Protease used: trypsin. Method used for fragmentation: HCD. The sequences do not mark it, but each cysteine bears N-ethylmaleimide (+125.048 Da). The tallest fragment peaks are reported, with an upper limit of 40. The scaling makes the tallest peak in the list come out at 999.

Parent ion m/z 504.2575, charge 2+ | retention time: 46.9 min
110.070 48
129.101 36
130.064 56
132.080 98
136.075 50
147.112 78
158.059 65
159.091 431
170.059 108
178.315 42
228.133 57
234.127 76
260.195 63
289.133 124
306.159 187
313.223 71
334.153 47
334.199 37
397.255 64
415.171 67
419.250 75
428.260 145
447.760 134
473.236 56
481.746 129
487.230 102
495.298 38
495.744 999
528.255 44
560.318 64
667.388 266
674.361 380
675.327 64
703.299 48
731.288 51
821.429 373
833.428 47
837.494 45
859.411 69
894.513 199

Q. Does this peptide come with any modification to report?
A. None to report.

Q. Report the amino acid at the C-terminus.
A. Lysine (K).

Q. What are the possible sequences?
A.
1. WFNYHLK: near certain, 99%

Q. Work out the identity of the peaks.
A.
110.070	imm. H
129.101	y1-H2O
136.075	imm. Y
147.112	y1
159.091	imm. W
260.195	y2
306.159	a2
334.153	b2
397.255	y3
415.171	internal-NYH
495.744	prec-NH3^2
528.255	internal-NYHL
560.318	y4
674.361	y5
731.288	b5-NH3
821.429	y6